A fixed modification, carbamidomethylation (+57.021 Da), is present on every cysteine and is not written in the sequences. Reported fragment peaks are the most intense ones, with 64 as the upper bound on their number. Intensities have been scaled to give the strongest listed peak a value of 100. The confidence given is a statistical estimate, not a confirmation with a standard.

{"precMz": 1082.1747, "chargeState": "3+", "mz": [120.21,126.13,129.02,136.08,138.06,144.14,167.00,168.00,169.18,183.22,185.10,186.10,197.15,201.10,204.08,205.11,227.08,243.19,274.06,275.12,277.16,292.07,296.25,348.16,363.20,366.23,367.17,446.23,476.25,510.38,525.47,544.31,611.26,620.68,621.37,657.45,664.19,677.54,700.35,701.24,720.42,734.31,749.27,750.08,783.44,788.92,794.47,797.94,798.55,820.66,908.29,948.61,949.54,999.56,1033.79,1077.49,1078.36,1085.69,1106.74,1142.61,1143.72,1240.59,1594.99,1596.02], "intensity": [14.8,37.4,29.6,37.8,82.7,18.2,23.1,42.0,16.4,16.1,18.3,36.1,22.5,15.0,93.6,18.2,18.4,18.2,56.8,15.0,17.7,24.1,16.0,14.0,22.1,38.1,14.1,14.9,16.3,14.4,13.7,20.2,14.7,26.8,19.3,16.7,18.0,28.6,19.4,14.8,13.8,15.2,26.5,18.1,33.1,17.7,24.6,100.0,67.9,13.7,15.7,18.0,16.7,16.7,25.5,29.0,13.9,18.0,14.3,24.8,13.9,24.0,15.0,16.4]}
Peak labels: -
Putative peptide: unknown
Measured neutral mass: 3243.502 Da

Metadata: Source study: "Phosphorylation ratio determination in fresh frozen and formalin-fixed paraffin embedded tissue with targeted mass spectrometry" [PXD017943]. Sample species: Homo sapiens. Conditions of this sample: material: fresh frozen brain tissue; clinical group: normal brain. Instrument of acquisition: Orbitrap Fusion Lumos. MS2 resolution: low (0.5 m/z tolerance).